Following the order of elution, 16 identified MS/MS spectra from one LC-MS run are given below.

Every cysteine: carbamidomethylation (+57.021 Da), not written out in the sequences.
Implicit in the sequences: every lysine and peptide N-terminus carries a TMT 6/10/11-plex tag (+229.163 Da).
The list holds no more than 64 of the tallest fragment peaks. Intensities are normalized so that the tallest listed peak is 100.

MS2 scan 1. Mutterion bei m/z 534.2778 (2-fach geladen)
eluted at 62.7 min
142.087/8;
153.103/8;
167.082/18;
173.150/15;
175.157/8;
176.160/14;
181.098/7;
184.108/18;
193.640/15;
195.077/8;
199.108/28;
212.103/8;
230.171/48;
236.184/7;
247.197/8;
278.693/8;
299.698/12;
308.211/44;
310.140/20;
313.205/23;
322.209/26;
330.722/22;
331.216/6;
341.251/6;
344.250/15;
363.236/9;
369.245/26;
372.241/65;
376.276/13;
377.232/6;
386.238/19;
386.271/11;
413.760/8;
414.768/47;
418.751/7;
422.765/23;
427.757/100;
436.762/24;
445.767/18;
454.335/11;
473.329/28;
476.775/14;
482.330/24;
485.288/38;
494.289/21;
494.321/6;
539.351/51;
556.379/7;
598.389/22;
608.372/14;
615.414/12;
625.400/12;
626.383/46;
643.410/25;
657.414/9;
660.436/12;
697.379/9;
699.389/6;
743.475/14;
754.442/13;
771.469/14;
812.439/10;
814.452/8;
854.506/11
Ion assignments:
b6-98^2+	427.757
b3-17	539.351
cleaved tag	230.171
b4-17	626.383
precursor-98^2+	485.288
y2-98	199.108
b4^2+	322.209
b4	643.410
b2-17	482.330
b4-18^2+	313.205
b5^2+	386.238
a5	743.475
b5	771.469
b5-17	754.442
a4	615.414
b4-18	625.400
b6-98	854.506
b1	386.271
b3	556.379
b5-18^2+	377.232
Potential peptides:
1) RLGSQT(ph)P [95%]

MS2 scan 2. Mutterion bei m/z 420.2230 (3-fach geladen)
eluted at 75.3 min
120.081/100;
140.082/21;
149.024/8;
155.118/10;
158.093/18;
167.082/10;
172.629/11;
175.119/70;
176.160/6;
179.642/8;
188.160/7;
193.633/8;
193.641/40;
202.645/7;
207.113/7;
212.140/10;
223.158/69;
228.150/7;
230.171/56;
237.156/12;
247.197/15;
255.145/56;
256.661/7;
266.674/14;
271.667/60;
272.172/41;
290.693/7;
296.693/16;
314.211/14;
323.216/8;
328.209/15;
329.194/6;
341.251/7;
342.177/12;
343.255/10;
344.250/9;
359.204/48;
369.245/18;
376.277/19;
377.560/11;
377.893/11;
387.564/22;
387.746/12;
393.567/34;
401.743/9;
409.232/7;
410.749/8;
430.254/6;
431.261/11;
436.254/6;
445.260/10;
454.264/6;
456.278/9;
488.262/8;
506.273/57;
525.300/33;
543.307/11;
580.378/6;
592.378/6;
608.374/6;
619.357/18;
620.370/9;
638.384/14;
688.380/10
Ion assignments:
immonium F	120.081
y1	175.119
b3-98^2+	271.667
y4	506.273
y2-17	255.145
cleaved tag	230.171
y3	359.204
y2	272.172
b1^2+	193.641
precursor-98^3+	387.564
y5	619.357
y1-17	158.093
b4-98^2+	328.209
y3-17	342.177
b2^2+	237.156
y6-98	688.380
b6-98^2+	445.260
b5-98^2+	401.743
b2-17	456.278
y4-18	488.262
b2-18^2+	228.150
Potential peptides:
1) RSS(ph)LFSPR [95%]

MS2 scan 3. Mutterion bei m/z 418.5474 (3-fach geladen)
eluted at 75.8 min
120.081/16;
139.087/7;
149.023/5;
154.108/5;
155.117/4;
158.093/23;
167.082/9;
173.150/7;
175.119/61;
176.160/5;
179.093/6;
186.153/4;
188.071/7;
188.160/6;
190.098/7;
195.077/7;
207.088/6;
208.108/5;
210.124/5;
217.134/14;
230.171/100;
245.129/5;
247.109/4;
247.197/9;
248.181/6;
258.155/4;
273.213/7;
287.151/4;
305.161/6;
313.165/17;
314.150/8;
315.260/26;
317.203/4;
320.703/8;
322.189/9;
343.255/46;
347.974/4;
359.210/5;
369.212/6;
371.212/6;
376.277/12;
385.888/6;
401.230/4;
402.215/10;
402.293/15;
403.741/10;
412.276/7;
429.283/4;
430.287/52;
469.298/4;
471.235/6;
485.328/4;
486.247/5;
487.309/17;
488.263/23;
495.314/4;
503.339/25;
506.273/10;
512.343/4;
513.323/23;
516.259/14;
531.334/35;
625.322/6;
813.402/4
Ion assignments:
cleaved tag	230.171
y1	175.119
b2	430.287
b1	343.255
b3	531.334
a1	315.260
a3	503.339
b3-18	513.323
y1-17	158.093
y4-98	488.263
y5-98^2+	313.165
immonium F	120.081
a2	402.293
int PF-28	217.134
y3-17	402.215
y2	322.189
b2-18	412.276
precursor-98^3+	385.888
y2-17	305.161
b5-98^2+	369.212
y5-98	625.322
int PF	245.129
y3^2+	210.124
y3-18	401.230
y7-98	813.402
Potential peptides:
1) LSTHS(ph)PFR [99%]

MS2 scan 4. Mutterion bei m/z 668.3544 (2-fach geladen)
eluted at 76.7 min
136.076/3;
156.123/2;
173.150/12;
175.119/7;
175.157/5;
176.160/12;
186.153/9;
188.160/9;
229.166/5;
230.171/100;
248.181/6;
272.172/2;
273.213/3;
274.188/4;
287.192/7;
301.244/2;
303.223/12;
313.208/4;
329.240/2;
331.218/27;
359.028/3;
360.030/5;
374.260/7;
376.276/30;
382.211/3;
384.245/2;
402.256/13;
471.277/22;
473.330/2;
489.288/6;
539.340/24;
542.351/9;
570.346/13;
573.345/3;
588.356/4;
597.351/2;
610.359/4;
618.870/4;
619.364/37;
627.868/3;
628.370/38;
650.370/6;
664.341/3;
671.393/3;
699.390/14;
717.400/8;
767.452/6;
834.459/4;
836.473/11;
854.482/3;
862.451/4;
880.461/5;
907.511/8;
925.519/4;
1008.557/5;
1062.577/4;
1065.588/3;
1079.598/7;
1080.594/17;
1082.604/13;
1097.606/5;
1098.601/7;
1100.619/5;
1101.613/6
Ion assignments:
cleaved tag	230.171
precursor-98^2+	619.364
y1	376.276
b1	331.218
y2	539.340
b3-98	471.277
b5-98	699.390
b4-98	570.346
b2	402.256
a1	303.223
y5-98	836.473
y6-98	907.511
a2	374.260
y3-18	650.370
y4	767.452
b6-98	862.451
immonium Y	136.076
b2-18	384.245
Potential peptides:
1) TAS(ph)VEYK [99%]

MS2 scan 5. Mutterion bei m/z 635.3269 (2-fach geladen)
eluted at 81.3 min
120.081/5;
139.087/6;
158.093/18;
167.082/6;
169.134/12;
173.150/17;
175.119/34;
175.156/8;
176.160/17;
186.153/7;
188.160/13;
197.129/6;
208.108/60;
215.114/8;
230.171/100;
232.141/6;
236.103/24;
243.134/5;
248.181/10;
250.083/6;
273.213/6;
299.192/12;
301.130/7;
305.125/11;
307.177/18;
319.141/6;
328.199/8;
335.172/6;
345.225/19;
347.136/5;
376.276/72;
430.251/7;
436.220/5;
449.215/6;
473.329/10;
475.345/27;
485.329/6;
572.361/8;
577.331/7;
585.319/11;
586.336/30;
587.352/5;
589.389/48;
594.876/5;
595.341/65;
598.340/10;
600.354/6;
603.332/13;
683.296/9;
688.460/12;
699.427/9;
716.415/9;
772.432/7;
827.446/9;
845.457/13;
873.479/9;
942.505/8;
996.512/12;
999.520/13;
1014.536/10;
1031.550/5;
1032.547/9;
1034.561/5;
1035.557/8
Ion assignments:
cleaved tag	230.171
y1	175.119
precursor-98^2+	586.336
y3	345.225
y1-17	158.093
b4-98	585.319
y8	873.479
b6-98	827.446
b4	683.296
y2-17	215.114
y3-17	328.199
y7	772.432
y2	232.141
y5	587.352
Potential peptides:
1) S(ph)TGQLELGR [98%]

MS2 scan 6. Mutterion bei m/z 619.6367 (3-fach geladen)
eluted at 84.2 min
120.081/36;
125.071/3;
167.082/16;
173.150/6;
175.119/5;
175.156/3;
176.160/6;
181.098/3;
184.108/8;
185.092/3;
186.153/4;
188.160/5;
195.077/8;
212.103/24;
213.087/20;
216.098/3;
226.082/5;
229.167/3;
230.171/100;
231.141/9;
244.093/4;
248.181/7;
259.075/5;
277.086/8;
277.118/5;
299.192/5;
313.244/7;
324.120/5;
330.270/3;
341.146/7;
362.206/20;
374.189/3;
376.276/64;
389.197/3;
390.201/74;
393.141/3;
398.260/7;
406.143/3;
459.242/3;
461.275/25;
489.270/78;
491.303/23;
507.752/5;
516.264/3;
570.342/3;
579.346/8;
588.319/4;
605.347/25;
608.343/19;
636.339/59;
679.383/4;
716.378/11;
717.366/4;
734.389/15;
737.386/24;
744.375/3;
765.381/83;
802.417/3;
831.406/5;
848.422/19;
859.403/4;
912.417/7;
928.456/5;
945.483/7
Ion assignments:
cleaved tag	230.171
b4	765.381
b2	489.270
b1	390.201
y1	376.276
b3	636.339
immonium F	120.081
a2	461.275
y3	605.347
int PN	212.103
a4	737.386
y2	491.303
a1	362.206
b5-64	848.422
a3	608.343
y4	734.389
y4-18	716.378
int PN-28	184.108
int EM(ox)	277.086
int PNE	341.146
b5	912.417
y6	945.483
y6-17	928.456
y5-17	831.406
int NE-18	226.082
int FE	277.118
int EM(ox)-18	259.075
int NE	244.093
y3-17	588.319
y4-17	717.366
int NE-28	216.098
Potential peptides:
1) CVFEM(ox)PNENDK [99%]

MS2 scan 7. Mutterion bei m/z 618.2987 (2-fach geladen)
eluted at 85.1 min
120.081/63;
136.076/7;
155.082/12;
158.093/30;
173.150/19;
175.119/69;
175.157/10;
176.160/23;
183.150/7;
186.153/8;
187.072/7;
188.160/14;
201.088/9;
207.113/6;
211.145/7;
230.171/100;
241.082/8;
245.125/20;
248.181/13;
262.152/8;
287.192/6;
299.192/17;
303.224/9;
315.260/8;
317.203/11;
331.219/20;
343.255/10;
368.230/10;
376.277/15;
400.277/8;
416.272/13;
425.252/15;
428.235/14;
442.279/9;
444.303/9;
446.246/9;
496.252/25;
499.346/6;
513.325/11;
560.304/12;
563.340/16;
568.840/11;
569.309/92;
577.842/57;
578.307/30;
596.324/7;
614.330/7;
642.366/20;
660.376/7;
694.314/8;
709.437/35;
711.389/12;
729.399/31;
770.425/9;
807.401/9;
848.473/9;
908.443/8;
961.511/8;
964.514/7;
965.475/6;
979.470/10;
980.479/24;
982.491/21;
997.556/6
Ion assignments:
cleaved tag	230.171
precursor-98^2+	569.309
y1	175.119
immonium F	120.081
b5-98	729.399
y1-17	158.093
y4	496.252
b1	331.219
b4-98	642.366
y2-17	245.125
b3-98	513.325
b2	444.303
y7-98	807.401
a1	303.224
y6-98	694.314
y2	262.152
Potential peptides:
1) TLS(ph)ESFSR [90%]
2) TLSES(ph)FSR [5%]
These differ only in where the modification sits.

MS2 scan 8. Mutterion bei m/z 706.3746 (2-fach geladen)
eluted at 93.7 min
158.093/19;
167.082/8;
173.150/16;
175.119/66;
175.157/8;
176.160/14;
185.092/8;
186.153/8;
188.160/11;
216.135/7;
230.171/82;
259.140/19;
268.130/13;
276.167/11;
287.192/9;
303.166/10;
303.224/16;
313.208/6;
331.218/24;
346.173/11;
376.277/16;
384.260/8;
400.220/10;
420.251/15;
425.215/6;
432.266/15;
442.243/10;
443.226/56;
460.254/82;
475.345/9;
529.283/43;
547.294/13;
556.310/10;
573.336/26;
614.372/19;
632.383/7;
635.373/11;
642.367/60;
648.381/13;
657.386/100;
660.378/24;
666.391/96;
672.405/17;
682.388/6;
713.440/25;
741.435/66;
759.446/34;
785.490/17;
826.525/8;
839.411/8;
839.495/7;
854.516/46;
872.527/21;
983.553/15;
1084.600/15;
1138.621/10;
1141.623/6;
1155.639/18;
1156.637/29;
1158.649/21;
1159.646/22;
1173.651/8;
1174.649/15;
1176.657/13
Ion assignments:
precursor-98^2+	657.386
cleaved tag	230.171
b5-98	741.435
y1	175.119
b4-98	642.367
y4-17	443.226
b6-98	854.516
b3-98	529.283
y5	573.336
b1	331.218
y1-17	158.093
y2-17	259.140
y7	785.490
y6	672.405
a1	303.224
a2	432.266
y9-98	983.553
y3-17	346.173
y2	276.167
y4-18	442.243
y5-17	556.310
int PS	185.092
b5	839.411
int PS-18	167.082
Potential peptides:
1) TES(ph)LVIPSTR [90%]
2) T(ph)ESLVIPSTR [10%]
These differ only in where the modification sits.

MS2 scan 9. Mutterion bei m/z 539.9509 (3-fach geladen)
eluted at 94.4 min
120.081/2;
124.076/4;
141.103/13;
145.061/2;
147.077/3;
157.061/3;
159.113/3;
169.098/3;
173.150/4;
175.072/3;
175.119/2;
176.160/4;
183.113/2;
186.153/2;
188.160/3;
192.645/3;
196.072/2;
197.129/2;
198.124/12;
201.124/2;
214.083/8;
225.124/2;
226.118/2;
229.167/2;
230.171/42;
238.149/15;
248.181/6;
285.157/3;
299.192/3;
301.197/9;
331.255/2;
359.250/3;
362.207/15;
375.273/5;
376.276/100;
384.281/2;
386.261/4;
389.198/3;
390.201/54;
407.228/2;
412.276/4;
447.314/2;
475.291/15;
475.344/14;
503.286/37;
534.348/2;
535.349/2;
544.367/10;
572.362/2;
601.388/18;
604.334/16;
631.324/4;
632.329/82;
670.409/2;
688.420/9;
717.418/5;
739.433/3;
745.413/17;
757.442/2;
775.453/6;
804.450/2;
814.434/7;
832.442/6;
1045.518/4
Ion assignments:
y1	376.276
b3	632.329
b1	390.201
cleaved tag	230.171
b2	503.286
y4-98	601.388
b4	745.413
a3	604.334
a2	475.291
a1	362.207
y2	475.344
y3-98	544.367
y4-98^2+	301.197
y5-98	688.420
b5-18	814.434
y6-98	775.453
b5	832.442
a4	717.418
b8-98	1045.518
int SS	175.072
int SS-18	157.061
y1-17	359.250
int SS-28	147.077
int LS	201.124
int SG	145.061
int LS-18	183.113
a5	804.450
Potential peptides:
1) CIELSSGS(ph)VK [98%]

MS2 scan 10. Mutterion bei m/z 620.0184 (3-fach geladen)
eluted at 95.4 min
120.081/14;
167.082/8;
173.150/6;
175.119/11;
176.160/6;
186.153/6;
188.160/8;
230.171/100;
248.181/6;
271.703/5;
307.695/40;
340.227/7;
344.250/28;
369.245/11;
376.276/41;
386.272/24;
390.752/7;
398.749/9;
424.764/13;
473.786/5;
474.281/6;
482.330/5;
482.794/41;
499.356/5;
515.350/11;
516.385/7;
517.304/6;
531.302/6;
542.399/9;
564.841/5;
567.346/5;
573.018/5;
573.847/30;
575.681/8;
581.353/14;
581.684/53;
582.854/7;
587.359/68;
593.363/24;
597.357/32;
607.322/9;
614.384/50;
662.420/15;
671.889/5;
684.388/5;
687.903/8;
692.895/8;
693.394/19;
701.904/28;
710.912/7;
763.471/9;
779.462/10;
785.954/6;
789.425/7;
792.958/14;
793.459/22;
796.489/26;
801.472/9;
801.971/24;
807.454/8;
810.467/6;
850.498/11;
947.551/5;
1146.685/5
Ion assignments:
cleaved tag	230.171
precursor-98^3+	587.359
b3	614.384
y6^2+	482.794
y1	376.276
b3^2+	307.695
b3-17	597.357
y8-98^2+	573.847
b5-98	796.489
b1	386.272
y3-17	662.420
immonium F	120.081
y5-17	850.498
y2-17	515.350
b5-98^2+	398.749
y4-17	763.471
y10-98^2+	687.903
b10-98^2+	692.895
y3^2+	340.227
y4^2+	390.752
y6-17^2+	474.281
y7-98^2+	517.304
y6-17	947.551
y6-18^2+	473.786
b2	499.356
b2-17	482.330
y8-98	1146.685
Potential peptides:
1) RIDIS(ph)PSTFRK [99%]

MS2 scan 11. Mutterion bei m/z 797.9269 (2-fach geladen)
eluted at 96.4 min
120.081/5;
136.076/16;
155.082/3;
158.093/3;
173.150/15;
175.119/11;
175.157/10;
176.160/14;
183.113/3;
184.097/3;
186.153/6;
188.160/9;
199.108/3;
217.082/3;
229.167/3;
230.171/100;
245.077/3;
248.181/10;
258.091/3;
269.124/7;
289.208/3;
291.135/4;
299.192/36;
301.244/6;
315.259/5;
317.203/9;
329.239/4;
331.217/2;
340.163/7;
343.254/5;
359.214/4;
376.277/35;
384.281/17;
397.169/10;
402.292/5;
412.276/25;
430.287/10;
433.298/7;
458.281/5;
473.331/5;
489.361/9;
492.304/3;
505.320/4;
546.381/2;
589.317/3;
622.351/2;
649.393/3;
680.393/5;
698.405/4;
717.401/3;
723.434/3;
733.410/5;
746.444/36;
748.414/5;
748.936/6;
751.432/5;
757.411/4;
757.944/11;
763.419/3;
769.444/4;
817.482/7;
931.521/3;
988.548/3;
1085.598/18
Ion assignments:
cleaved tag	230.171
y4	746.444
y1	376.277
b2-98	412.276
y8	1085.598
b1	397.169
y2	489.361
y5	817.482
int PGNA	340.163
int PGN	269.124
precursor-98^2+	748.936
b5-98	680.393
b6-98	751.432
y3	649.393
y7	988.548
y6	931.521
Potential peptides:
1) S(ph)LPGNAPCLK [99%]

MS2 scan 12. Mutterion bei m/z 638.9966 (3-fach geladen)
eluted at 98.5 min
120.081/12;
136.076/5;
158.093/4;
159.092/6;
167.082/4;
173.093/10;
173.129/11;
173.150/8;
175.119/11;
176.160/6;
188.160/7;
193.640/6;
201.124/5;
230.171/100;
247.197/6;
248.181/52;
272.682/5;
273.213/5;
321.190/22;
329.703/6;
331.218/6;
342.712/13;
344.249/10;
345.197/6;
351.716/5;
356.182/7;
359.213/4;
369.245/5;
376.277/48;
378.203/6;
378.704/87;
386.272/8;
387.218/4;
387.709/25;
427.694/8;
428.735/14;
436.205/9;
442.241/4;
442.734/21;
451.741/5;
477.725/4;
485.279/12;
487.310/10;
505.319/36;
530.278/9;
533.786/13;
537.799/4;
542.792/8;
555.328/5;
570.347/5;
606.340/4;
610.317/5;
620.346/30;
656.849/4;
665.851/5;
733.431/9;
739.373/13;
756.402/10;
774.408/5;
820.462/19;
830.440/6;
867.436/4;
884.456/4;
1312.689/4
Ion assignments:
cleaved tag	230.171
b4-98^2+	378.704
y1	376.277
y2	505.319
y3	620.346
b3-98^2+	321.190
b5-98^2+	442.734
y5	820.462
int LS-28	173.129
b4-98	756.402
y2-18	487.310
y4	733.431
b7-98^2+	542.792
b1	386.272
b4^2+	427.694
immonium W	159.092
b1^2+	193.640
int LS	201.124
b2-17	555.328
precursor-98^3+	606.340
b9-98	1312.689
b5-98	884.456
b9-98^2+	656.849
Potential peptides:
1) RWS(ph)DQLSLDEK [99%]

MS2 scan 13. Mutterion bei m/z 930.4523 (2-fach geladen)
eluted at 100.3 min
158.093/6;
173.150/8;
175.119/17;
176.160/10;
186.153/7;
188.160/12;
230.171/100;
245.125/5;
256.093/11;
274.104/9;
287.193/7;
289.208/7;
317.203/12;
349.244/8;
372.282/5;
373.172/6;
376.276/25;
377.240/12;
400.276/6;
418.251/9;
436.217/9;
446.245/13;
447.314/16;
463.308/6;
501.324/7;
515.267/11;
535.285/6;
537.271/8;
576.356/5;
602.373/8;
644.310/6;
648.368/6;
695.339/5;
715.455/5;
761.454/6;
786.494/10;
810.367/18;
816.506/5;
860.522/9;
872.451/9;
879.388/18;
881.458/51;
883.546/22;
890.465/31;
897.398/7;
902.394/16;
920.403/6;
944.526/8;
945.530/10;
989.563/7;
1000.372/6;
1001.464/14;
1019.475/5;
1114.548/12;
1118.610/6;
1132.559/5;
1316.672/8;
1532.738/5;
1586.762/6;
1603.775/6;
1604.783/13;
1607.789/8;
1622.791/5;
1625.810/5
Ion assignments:
cleaved tag	230.171
precursor-98^2+	881.458
y1	175.119
b6-98	902.394
b7-98	1001.464
b2	446.245
b1	317.203
b8-98	1114.548
b3-98	515.267
y8	860.522
y4	436.217
a2	418.251
y12-98	1316.672
y9	989.563
a1	289.208
b4-98	644.310
y6	648.368
y10	1118.610
y1-17	158.093
y7	761.454
y5	535.285
b6	1000.372
y2-17	245.125
Potential peptides:
1) SES(ph)EEEVLLVSSSR [99%]

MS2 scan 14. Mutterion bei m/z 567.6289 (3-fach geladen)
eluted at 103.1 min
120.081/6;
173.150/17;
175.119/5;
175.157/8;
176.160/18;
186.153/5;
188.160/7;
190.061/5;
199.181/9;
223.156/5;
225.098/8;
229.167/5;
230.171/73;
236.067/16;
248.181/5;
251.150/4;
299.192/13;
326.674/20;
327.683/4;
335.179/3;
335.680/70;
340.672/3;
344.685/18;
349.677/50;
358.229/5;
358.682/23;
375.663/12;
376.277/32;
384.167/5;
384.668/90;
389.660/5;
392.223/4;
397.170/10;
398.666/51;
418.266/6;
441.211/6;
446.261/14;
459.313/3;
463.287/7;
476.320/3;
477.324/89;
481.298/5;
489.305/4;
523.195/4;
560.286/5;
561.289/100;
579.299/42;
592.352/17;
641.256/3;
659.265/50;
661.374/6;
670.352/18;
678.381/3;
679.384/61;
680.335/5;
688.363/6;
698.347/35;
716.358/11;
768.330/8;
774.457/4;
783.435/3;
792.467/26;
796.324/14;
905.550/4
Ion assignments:
b3-98	561.289
y2	477.324
cleaved tag	230.171
y4	679.384
b4^2+	398.666
b4-98^2+	349.677
b3	659.265
b4-98	698.347
y1	376.277
y5	792.467
y3	592.352
b2-98	446.261
b4	796.324
b1	397.170
a4	768.330
immonium F	120.081
y4-18	661.374
int HL-28	223.156
b4-18^2+	389.660
y6	905.550
y5-18	774.457
int HL	251.150
b3-18	641.256
y2-18	459.313
Potential peptides:
1) S(ph)FDHLISDTK [99%]

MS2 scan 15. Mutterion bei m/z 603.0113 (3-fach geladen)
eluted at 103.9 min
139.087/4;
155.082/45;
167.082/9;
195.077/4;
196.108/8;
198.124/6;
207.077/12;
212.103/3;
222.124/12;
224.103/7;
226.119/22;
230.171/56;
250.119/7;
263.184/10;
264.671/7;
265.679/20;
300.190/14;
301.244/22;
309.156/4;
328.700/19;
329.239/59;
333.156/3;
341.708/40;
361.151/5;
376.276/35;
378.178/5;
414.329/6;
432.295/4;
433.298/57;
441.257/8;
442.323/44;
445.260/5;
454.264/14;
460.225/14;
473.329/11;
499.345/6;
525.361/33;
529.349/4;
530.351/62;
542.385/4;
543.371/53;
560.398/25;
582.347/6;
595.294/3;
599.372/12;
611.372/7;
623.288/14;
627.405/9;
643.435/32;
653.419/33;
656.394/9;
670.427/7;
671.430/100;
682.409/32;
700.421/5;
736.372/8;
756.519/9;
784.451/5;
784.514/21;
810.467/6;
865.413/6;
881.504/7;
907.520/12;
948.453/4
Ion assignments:
b4	671.430
y3	530.351
b1	329.239
y2	433.298
cleaved tag	230.171
b3	543.371
int PG	155.082
b2	442.323
y1	376.276
b3-18	525.361
b4-18	653.419
a4	643.435
int PGA	226.119
a1	301.244
b5	784.514
y3^2+	265.679
y4-98^2+	300.190
y4-98	599.372
a5	756.519
a2	414.329
y5-98	700.421
Potential peptides:
1) VITQIPGATS(ph)PGK [98%]

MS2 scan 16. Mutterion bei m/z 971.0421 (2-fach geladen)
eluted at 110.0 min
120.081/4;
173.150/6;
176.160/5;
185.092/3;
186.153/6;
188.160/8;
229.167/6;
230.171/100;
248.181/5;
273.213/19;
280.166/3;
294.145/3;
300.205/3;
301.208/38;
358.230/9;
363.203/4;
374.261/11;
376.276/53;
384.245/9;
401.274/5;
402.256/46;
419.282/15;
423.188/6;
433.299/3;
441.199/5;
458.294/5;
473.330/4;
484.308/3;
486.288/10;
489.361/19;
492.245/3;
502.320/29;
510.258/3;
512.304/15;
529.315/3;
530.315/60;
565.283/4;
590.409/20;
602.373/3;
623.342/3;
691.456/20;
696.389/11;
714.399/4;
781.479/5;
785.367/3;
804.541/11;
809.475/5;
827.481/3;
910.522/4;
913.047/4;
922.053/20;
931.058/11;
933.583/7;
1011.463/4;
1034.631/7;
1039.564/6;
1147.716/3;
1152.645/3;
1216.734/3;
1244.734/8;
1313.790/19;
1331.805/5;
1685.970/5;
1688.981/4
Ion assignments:
cleaved tag	230.171
b3	530.315
y1	376.276
b2	402.256
b1	301.208
a3	502.320
y3	590.409
precursor-98^2+	922.053
y4	691.456
a1	273.213
y10-98	1313.790
y2	489.361
b3-18	512.304
y5	804.541
a2	374.261
b5-98	696.389
b2-18	384.245
y6	933.583
y7	1034.631
b8-98	1039.564
y6-18^2+	458.294
b6-98	809.475
b7-98	910.522
y8	1147.716
b9-98	1152.645
y9-98	1216.734
Potential peptides:
1) ATQPS(ph)LTELTTLK [90%]
2) ATQPSLT(ph)ELTTLK [10%]
These differ only in where the modification sits.

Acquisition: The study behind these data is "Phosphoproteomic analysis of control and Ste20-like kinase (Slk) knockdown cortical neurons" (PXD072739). Sample origin: Mus musculus. Peptides were generated by digestion with trypsin. Measured on Q Exactive (HCD).